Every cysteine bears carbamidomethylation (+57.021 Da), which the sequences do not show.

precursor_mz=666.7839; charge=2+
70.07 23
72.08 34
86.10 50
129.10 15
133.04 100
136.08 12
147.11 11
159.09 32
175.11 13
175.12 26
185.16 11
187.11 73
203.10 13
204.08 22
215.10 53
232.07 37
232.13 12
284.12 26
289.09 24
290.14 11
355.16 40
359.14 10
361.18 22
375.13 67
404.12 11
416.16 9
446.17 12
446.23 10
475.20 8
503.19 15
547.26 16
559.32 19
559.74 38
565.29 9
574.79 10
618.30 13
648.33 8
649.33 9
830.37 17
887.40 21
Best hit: DVCAGPDAWADR
Estimated confidence: firm, 99%
Modified residues: only the fixed ones | Calculated monoisotopic mass: 1331.5564 Da | Error: -2.4 ppm | Intensity explained: 72% | Bonds covered: 9 of 11 | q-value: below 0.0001 | Protein's organism: Cryptococcus neoformans
Peak assignments: 70.07 = Imm-P, 72.08 = Imm-V, 133.04 = Imm-C(cam), 159.09 = Imm-W, 175.12 = y1, 187.11 = a2, 204.08 = CA-CO internal, 215.10 = b2, 232.07 = CA internal, 284.12 = PDA internal, 289.09 = CAG internal, 290.14 = y2, 361.18 = y3, 375.13 = b3, 446.17 = b4, 475.20 = a5, 503.19 = b5, 547.26 = y4, 559.74 = y10++, 618.30 = y5, 830.37 = y7, 887.40 = y8

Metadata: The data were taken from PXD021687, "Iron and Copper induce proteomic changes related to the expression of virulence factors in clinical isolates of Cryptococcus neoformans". The sample is from Cryptococcus neoformans VNI. Sample details: strain: clinical isolate 2807 (VNI); material: cytoplasmic protein extract of yeast cells; medium: minimal medium. Proteolysis was carried out with trypsin. Data acquired on Q Exactive HF.